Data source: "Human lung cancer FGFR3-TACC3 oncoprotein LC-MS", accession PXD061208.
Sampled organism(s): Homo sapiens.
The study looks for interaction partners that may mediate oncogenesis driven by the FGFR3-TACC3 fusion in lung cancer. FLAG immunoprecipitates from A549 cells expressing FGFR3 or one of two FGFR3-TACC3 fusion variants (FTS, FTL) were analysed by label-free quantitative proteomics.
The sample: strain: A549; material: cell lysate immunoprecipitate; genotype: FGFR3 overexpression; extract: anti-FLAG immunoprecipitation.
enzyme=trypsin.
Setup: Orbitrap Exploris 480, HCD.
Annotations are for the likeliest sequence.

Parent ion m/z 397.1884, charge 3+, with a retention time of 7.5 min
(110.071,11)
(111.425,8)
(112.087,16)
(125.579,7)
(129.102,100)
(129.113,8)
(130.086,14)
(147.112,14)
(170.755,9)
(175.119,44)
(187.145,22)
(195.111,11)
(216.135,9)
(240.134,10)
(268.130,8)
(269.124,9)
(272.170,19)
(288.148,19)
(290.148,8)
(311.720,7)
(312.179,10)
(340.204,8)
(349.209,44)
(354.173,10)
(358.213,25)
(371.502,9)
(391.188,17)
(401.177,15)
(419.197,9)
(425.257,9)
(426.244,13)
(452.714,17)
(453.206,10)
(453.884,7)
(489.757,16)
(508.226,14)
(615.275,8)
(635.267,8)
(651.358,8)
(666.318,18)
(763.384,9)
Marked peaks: y1 175.119; y2 290.148; y4^2 288.148; y7^2 452.714; b3 401.177; b5 615.275; b8^2 508.226; b2-NH3 269.124; prec-H2O^3 391.188; Imm-R-NH3 112.087; Imm-R 129.113
Likeliest peptide: ERDVDREDR
Probability: 0.98
Close rivals: none in contention
Modified residues: none
Elemental formula: C45H76N18O20
Intensity explained: 27%
Bond coverage: 5 of 8
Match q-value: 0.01
Taxon: Homo sapiens
Precursor neutral mass: 1188.543 Da
Order not shown by the fragments: E1-R2, V4-D5, R6-E7